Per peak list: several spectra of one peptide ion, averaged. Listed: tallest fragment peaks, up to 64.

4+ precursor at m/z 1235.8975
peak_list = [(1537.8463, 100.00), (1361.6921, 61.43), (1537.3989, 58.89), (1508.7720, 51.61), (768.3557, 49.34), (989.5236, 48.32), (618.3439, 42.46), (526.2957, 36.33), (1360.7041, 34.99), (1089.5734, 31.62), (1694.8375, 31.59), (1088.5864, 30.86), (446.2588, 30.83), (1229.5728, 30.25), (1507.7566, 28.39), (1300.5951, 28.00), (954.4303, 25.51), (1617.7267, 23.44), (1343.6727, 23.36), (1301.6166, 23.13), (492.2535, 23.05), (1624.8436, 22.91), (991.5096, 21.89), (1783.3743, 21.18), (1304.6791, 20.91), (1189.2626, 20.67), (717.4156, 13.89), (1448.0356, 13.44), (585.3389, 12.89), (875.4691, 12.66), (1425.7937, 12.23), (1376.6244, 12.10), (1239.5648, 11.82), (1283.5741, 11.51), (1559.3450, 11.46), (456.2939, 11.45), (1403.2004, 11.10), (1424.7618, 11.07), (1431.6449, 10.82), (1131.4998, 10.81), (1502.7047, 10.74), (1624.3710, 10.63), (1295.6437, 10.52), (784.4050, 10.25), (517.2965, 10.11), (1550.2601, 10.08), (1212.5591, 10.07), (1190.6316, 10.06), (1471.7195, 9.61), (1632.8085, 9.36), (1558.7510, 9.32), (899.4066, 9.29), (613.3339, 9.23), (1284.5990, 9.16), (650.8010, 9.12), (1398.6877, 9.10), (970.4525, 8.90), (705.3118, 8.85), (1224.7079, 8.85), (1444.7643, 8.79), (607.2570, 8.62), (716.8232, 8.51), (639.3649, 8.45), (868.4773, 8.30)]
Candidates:
  LDPVTLEVTKAIHNDLKPFGATINNTTQTLWFGN(deam)TVNSAVTAIDAK: 80%
Interpreted peaks: y14 = 1361.69, y15 = 1508.77, y10 = 989.52, y6 = 618.34, b5 = 526.30, y11 13C = 1089.57, y16 = 1694.84, y11 = 1088.59, y4 = 446.26, b28-H2O++ = 1507.76, y14-H2O = 1343.67, y13 = 1304.68, y7 = 717.42, y9 = 875.47, y5 = 517.30, b6 = 639.36

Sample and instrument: Species of origin: Escherichia coli. Fragmentation used: HCD.